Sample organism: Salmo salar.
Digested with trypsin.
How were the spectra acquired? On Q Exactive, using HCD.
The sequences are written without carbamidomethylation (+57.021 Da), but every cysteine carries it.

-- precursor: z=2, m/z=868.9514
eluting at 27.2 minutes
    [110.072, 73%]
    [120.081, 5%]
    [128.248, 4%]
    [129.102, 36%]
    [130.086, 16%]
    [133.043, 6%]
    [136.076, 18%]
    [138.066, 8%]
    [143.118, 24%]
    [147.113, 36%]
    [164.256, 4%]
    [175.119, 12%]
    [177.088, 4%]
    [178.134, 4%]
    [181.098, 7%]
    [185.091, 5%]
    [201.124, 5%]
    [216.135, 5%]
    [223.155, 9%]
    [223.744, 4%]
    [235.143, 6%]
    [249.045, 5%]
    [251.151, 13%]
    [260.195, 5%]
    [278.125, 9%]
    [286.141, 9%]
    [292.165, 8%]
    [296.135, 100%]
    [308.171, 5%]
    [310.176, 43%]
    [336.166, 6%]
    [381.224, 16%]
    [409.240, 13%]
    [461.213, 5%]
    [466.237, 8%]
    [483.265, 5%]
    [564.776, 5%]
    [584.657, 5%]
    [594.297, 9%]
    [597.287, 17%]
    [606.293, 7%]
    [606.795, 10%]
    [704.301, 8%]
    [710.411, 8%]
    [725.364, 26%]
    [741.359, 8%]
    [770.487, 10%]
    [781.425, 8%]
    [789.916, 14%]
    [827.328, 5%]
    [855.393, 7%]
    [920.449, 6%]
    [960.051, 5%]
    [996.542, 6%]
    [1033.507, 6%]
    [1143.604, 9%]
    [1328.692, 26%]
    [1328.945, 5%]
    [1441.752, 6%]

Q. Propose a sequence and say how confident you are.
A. TGHLGQFNTATTVVYK (prob. 99%)

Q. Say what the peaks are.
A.
* 110.072 = imm(H)
* 120.081 = imm(F)
* 129.102 = y1-H2O
* 130.086 = y1-NH3
* 136.076 = imm(Y)
* 147.113 = y1
* 201.124 = internal-TV
* 223.155 = internal-HL-CO
* 251.151 = internal-HL
* 278.125 = b3-H2O
* 292.165 = y2-H2O
* 296.135 = b3
* 308.171 = internal-GHL
* 310.176 = y2
* 409.240 = y3
* 466.237 = b5
* 564.776 = b11^2+
* 594.297 = b6
* 606.293 = b12-H2O^2+
* 606.795 = b12-NH3^2+
* 710.411 = y6
* 741.359 = b7
* 789.916 = y14^2+
* 996.542 = y9
* 1143.604 = y10
* 1328.692 = y12
* 1441.752 = y13

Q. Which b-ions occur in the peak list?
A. b3, b5, b6, b7 and b11.